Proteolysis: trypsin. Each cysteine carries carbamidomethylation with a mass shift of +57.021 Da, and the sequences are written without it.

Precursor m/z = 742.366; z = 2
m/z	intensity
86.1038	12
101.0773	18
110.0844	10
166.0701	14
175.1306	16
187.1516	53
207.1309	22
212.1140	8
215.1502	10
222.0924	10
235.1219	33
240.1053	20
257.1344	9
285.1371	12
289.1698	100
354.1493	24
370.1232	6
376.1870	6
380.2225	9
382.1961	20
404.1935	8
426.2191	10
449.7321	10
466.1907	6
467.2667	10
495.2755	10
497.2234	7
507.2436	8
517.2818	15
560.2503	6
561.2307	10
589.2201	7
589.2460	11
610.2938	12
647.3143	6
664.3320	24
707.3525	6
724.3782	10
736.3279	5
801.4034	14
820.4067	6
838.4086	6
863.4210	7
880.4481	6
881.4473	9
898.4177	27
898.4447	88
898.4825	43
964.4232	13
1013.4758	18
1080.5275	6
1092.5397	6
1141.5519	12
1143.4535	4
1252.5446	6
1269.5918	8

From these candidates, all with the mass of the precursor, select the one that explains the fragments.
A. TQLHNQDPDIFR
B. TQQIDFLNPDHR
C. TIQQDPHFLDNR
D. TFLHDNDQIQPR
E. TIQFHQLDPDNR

TIQQDPHFLDNR, option C. The number of matched b and y ions is 1 for A, 4 for B, 12 for C, 0 for D and 4 for E.

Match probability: 0.99
Fragment assignments:
404.1935 y3+
517.2818 y4+
664.3320 y5+
801.4034 y6+
898.4447 y7+
449.7321 y7++
1013.4758 y8+
507.2436 y8++
1141.5519 y9+
1269.5918 y10+
820.4067 b7+
1080.5275 b9+
647.3143 y5-NH3+
880.4481 y7-H2O+
376.1870 FLD internal
495.2755 PHFL internal